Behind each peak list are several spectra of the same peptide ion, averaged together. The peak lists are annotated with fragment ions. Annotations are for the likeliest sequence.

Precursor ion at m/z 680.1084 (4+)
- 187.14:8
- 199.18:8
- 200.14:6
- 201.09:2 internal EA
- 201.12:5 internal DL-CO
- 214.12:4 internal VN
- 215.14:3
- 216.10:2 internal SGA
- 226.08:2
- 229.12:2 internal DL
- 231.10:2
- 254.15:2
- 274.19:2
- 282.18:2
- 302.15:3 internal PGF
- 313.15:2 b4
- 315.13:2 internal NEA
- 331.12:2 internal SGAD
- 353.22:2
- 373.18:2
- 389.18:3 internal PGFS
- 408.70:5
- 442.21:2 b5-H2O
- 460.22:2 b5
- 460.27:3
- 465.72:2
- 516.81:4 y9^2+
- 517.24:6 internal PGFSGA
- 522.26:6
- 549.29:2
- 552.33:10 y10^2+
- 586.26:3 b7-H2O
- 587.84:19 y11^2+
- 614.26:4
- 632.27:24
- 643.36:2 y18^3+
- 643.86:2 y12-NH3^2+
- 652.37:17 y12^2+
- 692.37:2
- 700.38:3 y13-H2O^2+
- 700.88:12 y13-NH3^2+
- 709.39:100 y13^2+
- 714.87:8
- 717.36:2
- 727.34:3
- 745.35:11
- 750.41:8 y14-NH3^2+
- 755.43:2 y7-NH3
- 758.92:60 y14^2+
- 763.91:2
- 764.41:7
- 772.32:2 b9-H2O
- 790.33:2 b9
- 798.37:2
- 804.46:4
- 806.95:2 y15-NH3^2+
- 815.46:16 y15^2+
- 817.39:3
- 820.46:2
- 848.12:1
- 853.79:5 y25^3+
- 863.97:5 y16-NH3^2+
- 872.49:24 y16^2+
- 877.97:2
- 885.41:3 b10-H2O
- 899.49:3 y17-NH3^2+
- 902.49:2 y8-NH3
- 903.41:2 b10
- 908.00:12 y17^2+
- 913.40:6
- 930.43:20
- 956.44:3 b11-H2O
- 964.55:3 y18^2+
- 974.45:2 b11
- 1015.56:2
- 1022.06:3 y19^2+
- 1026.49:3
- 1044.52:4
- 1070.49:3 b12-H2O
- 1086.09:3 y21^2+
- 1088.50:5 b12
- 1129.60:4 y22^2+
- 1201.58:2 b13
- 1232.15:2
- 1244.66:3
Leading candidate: GTPGFSGADLANLVNEAALFAARGNKR, near certain
Formula: C118H189N37O37
Calculated mass: 2716.4045 Da
Bond coverage: 15 of 26
Taxon: Escherichia coli
Order taken from the database: G1-T2, P3-G4, G7-A8, L19-R27

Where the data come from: Biological source: Escherichia coli. These are HCD spectra.